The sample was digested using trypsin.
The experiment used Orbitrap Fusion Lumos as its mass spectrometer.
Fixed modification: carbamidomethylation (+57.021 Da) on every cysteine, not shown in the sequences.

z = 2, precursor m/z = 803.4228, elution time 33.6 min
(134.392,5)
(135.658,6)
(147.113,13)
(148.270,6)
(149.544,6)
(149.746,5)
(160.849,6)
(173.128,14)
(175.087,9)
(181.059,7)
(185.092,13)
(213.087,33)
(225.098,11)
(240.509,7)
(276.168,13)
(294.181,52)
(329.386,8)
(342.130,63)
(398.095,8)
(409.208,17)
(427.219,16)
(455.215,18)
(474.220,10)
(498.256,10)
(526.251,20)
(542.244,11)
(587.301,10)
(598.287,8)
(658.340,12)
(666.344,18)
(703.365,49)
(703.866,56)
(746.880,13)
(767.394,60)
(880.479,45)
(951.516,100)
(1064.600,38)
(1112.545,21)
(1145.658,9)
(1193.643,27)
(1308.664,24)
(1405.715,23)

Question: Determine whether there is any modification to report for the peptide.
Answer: No, none.

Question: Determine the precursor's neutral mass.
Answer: 1604.831 Da, i.e. (m/z − 1.00728) × 2.

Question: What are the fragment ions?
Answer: 147.11 (y1), 173.13 (a2), 185.09 (internal SP), 213.09 (internal PD), 276.17 (y2-H2O), 294.18 (y2), 342.13 (internal PDE), 409.21 (y3), 455.22 (internal PDEI), 474.22 (internal TEKD), 526.25 (internal PDEIA), 542.24 (b5), 666.34 (y5), 703.37 (y12^2), 703.87 (y12^2 13C), 746.88 (y13^2), 767.39 (y6), 880.48 (y7), 951.52 (y8), 1064.60 (y9), 1193.64 (y10), 1308.66 (y11), 1405.72 (y12)

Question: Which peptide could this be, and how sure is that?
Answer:
#1 LSPDEIALTEKDFK | high, 99%

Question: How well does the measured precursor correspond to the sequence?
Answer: Since the calculated m/z is 803.4222, the error works out to +0.8 ppm.